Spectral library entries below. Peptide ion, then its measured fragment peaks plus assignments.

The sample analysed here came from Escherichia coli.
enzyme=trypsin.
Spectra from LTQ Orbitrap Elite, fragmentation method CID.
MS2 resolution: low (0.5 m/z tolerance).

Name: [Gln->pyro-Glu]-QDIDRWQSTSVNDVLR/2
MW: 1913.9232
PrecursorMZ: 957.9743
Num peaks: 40
387.18 87 y3+
388.30 20 y3+ 13C
594.27 12 b5-NH3+
611.41 27 b5+
722.29 13
730.87 62 y12++
731.67 35
797.30 13 b6+
802.40 25 y7+
803.53 11 y7+ 13C
819.39 13
845.28 100 y14++
897.45 10 a7+
903.48 21 y8+
925.36 29 b7+
926.43 15 b7+ 13C
929.52 12
930.38 10
940.36 10
949.53 24
990.47 50 y9+
991.40 27 y9+ 13C
1012.37 12 b8+
1074.45 18
1101.43 16 y10-NH3+
1102.55 9 y10-NH3+ 13C
1118.51 19 y10+
1119.51 12 y10+ 13C
1200.91 14
1302.55 11
1303.85 11
1304.56 38 y11+
1305.56 26 y11+ 13C
1528.57 86 b13+
1529.57 72 b13+ 13C
1530.60 28
1531.76 14
1628.74 11
1740.70 19 b15+
1741.81 12 b15+ 13C
Confidence: 99%